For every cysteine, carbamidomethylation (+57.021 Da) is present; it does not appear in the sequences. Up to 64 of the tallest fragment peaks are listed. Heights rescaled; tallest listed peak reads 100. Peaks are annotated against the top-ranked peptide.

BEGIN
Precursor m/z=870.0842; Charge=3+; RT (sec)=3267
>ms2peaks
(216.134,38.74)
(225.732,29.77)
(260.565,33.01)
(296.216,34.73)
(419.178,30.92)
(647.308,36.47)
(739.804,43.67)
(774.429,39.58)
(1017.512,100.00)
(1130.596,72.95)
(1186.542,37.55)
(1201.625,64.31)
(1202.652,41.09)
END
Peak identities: y7 at 774.43; y9 at 1017.51; y10 at 1130.60; y11 at 1201.63; b2 at 216.13; b15++ at 739.80
Top hit: SKNTTDTANSDSNAALNELGEEAKK [0.90]
Mods: none; Molecular formula: C104H174N32O46; Calculated mass: 2607.2260 Da; Cleavages seen: 5 of 24; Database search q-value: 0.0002; Protein's organism: Bacillus atrophaeus; Neutral mass: 2607.231 Da; Stretches of unproven order: S1-K2, N3-A14, N17-E18, L19-K25

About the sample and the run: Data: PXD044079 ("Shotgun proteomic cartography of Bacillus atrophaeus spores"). Species sampled: Bacillus atrophaeus ATCC 9372. Conditions of this sample: strain: ATCC 9372; material: spores; extract: SDS-PAGE single band, trypsin digest. Peptides were generated by digestion with trypsin. Spectra from Q Exactive HF.